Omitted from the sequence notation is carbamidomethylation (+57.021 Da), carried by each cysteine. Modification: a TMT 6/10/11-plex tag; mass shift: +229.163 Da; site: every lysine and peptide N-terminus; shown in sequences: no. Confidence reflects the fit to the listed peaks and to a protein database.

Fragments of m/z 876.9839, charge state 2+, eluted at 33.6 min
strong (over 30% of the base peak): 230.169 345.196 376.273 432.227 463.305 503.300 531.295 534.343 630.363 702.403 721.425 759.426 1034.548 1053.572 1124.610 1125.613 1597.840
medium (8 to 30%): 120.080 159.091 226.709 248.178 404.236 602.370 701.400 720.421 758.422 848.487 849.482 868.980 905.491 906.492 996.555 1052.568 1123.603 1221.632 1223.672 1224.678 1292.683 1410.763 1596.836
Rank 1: DSVVAGFQWASK (very strong, 99%)
Modifications: only the fixed ones | Precursor error: -4.5 ppm | Explained intensity: 64% | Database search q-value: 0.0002 | Measured neutral mass: 1751.953 Da | Order not shown by the fragments: none
Assignments: 376.273 = y1, 463.305 = y2, 534.343 = y3, 720.421 = y4, 1052.568 = y7, 1123.603 = y8, 345.196 = b1, 432.227 = b2, 531.295 = b3, 630.363 = b4, 701.400 = b5, 758.422 = b6, 905.491 = b7, 702.403 = y4-H2O, 1034.548 = y7-H2O, 404.236 = a2, 503.300 = a3, 602.370 = a4, 120.080 = immonium F, 159.091 = immonium W, 230.169 = cleaved tag

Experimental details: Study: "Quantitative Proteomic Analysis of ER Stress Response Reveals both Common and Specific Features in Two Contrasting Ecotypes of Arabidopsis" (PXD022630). Sample origin: Arabidopsis thaliana. Conditions of this sample: material: whole seedlings. Digestion of the proteins employed trypsin. Peptides were fragmented with HCD and the spectra were recorded on Q Exactive.